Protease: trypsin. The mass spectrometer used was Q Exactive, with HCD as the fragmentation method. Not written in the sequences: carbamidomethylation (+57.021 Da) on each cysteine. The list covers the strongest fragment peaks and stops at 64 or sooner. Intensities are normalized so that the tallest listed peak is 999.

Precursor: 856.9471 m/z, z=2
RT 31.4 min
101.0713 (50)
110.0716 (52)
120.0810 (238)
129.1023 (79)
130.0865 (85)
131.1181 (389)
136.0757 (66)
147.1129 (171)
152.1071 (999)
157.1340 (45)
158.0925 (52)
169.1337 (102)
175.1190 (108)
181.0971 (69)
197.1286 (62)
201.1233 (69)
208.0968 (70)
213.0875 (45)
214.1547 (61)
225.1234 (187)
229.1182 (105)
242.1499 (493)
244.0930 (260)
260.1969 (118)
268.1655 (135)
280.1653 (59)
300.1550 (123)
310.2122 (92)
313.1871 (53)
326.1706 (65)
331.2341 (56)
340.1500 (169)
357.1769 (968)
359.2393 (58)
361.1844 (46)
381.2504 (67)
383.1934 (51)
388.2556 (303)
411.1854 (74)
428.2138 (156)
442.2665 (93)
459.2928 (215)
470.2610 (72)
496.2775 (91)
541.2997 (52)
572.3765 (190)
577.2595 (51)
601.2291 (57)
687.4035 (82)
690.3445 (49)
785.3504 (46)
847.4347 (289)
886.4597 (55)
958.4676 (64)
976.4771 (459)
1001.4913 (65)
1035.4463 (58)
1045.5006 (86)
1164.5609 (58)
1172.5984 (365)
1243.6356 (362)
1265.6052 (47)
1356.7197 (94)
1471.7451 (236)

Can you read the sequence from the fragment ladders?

The precursor ion at m/z 856.9471 carries charge 2+, so its neutral mass is 1711.880 Da.

y series, read from the C-terminus, starting from water plus a proton (19.018):
y1 147.1129: +128.0951 = K
y2 260.1969: +113.0840 = L/I
y3 331.2341: +71.0372 = A
y4 388.2556: +57.0215 = G
y5 459.2928: +71.0372 = A
y6 572.3765: +113.0837 = L/I
y7 687.4035: +115.0270 = D
y8 847.4347: +160.0312 = C(+57.02)
y9 976.4771: +129.0424 = E
y? 1172.5984: +196.1213 = a gap that could be P + V
y? 1243.6356: +71.0372 = A
y? 1356.7197: +113.0841 = L/I
y? 1471.7451: +115.0254 = D
Gap from the last y ion to MH+: 241.14 = a gap that could be L/I + Q

Starting from a proton (1.007), the b series reads from the N-terminus:
b2 242.1499: +241.1426 = a gap that could be L/I + Q
b3 357.1769: +115.0270 = D
b4 470.2610: +113.0841 = L/I
b5 541.2997: +71.0387 = A

Partial sequence: <gap 241.1426>DLA<gap 196.1213>ECDLAGALK. L is written for L/I.

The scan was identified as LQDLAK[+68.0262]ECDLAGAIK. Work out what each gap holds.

241.1426 = LQ (calculated 241.143)
196.1213 = K[+68.0262] (calculated 196.121)
Whole peptide: calculated 1711.881 Da, measured 1711.880.

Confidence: almost certain, 99%
Peak annotations: {"147.1129": "y1", "260.1969": "y2", "331.2341": "y3", "388.2556": "y4", "459.2928": "y5", "572.3765": "y6", "687.4035": "y7", "847.4347": "y8", "976.4771": "y9", "1172.5984": "y10", "1243.6356": "y11", "1356.7197": "y12", "1471.7451": "y13", "242.1499": "b2", "357.1769": "b3", "470.2610": "b4", "541.2997": "b5", "129.1023": "y1-H2O", "130.0865": "y1-NH3", "442.2665": "y5-NH3", "958.4676": "y9-H2O", "225.1234": "b2-NH3", "340.1500": "b3-NH3", "214.1547": "a2", "201.1233": "internal DL-CO", "229.1182": "internal DL", "244.0930": "internal QD", "268.1655": "internal AK[+68.0262]", "300.1550": "internal DLA", "313.1871": "internal LAGA", "326.1706": "internal K[+68.0262]E", "381.2504": "internal LAK[+68.0262]", "428.2138": "internal QDLA", "496.2775": "internal DLAK[+68.0262]", "601.2291": "internal K[+68.0262]ECD", "101.0713": "Q immonium"}